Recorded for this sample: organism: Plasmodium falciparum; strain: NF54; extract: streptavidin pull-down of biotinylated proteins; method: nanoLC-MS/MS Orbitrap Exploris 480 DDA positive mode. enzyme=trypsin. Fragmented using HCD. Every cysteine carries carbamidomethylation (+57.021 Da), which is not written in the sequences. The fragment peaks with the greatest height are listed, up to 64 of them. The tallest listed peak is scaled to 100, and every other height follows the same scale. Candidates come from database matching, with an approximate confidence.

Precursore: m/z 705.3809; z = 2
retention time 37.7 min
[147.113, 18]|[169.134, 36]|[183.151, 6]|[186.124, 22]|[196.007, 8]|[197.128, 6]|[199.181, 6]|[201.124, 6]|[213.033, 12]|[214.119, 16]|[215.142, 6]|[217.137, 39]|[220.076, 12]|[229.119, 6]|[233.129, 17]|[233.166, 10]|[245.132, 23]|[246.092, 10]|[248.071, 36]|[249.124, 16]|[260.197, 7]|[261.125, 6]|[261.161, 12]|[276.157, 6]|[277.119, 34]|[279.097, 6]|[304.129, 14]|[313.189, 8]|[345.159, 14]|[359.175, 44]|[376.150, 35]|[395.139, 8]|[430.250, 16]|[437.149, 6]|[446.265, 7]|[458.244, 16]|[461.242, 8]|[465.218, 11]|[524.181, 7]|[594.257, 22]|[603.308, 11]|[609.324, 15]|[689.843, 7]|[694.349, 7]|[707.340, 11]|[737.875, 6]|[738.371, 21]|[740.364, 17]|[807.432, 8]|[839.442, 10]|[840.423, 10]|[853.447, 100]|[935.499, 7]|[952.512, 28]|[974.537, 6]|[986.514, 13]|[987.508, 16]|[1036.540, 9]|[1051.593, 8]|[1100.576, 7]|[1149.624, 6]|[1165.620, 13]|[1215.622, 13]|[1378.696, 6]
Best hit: LMNVVPFYGELK [almost certain]
Error: +3.4 ppm
Bonds covered: 8 of 11
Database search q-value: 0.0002
Marked peaks: 147.113 y1, 217.137 a2, 245.132 b2, 260.197 y2, 313.189 internal-NVV, 345.159 internal-MNV, 359.175 b3, 430.250 a4, 446.265 y4, 458.244 b4, 594.257 internal-PFYGE, 609.324 y5, 707.340 internal-PFYGEL, 853.447 y7, 952.512 y8, 1051.593 y9, 1165.620 y10
Likely interfering peptide: SCFEIPYDIFVHNNVEK/3 at m/z 704.34, with 248.071 b2, 276.157 y2, 395.139 b3, 524.181 b4, 603.308 y5, 839.442 y7